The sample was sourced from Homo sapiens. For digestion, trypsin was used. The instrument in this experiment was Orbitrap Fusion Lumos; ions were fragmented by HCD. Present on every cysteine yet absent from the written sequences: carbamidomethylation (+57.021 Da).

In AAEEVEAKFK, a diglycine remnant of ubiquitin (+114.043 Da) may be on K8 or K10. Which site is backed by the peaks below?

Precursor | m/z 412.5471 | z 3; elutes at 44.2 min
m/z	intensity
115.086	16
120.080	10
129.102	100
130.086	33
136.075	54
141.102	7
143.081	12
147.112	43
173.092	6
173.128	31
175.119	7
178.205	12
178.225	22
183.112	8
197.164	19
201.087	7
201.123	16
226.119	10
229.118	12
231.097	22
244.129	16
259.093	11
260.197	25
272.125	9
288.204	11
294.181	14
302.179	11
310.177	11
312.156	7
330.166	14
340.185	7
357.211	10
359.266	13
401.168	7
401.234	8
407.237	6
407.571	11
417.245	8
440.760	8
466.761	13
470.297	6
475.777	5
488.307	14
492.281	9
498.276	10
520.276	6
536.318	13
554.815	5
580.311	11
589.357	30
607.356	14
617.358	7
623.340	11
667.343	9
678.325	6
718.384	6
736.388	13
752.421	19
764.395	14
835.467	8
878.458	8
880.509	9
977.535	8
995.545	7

Agreement with y(1) at 147.112 and y(2) at 294.181 is found for K8 but not for K10. It sits on K8: AAEEVEAK(gg)FK.

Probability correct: 0.99
Matched peaks: 129.102 y(1)-H2O; 147.112 y(1); 130.086 y(1)-NH3; 115.086 a(2); 244.129 a(3); 294.181 y(2); 607.356 y(4); 536.318 y(3); 736.388 y(5); 143.081 b(2); 120.080 immonium F; 272.125 b(3); 835.467 y(6); 401.168 b(4); 718.384 y(5)-H2O
Probable co-eluting peptide: KIDKYTEVLK (3+), giving 260.197 y(2); 357.211 b(3); 359.266 y(3); 488.307 y(4); 589.357 y(5); 752.421 y(6); 878.458 b(7); 880.509 y(7); 977.535 b(8); 995.545 y(8)